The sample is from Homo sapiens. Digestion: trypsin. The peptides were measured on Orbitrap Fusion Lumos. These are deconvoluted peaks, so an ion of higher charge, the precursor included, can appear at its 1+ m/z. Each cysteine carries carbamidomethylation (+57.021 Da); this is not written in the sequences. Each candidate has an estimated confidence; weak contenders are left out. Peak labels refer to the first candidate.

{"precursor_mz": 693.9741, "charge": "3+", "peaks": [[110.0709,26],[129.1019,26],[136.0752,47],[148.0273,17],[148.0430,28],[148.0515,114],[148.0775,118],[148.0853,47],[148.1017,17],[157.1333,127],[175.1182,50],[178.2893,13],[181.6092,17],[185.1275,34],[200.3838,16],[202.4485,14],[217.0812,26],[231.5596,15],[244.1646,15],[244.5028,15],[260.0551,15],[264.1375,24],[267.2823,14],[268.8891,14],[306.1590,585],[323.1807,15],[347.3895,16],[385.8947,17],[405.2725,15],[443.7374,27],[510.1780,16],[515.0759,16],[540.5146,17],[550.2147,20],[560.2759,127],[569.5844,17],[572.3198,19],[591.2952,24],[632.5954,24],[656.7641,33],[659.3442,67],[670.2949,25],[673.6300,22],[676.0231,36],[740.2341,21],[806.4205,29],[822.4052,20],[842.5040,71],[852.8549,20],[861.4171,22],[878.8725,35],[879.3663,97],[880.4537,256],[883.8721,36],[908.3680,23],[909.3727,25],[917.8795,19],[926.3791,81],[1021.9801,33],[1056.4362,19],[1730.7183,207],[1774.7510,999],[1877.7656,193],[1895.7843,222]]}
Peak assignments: nothing assigned
Peptide call: no confident match